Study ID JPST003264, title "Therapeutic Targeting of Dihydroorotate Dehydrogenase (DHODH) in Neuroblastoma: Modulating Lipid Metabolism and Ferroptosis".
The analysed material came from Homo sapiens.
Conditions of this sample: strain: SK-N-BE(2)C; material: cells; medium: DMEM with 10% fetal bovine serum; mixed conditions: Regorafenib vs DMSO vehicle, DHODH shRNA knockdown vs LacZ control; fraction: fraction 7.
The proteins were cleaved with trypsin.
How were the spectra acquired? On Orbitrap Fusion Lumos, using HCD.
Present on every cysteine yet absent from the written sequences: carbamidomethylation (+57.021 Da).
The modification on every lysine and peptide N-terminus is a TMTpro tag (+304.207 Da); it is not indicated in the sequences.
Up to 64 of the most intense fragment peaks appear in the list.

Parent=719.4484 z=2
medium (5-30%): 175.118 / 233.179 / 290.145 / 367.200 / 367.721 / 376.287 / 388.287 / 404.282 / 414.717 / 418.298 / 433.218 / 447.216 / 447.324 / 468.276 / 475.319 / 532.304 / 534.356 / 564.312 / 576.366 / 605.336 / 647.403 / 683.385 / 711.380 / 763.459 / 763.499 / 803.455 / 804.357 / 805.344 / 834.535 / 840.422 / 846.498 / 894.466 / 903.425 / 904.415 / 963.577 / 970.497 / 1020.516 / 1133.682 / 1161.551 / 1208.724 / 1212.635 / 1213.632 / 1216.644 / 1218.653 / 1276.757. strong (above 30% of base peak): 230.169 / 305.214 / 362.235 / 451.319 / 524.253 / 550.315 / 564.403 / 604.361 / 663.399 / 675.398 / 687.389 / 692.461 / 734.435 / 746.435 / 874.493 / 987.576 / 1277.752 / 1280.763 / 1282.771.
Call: GLEAAQIK
Confidence: 99%
Runners-up: none found
Modifications: only the fixed ones
Formula: C52[13C]14H114N12[15N]4O18
Calculated mass: 1436.8848 Da
Precursor error: -1.8 ppm
Intensity explained: 43%
Backbone bonds with an ion: 7 of 7
Source protein: Nuclear mitotic apparatus protein 1 (NUMA1, Q14980)
Residues: 1071-1078
Precursor neutral mass: 1436.882 Da
Matched peaks: 451.319 = y_1; 564.403 = y_2; 692.461 = y_3; 763.499 = y_4; 834.535 = y_5; 963.577 = y_6; 362.235 = b_1; 475.319 = b_2; 604.361 = b_3; 675.398 = b_4; 746.435 = b_5; 874.493 = b_6; 987.576 = b_7; 447.324 = a_2; 576.366 = a_3; 647.403 = a_4; 846.498 = a_6; 305.214 = cleaved tag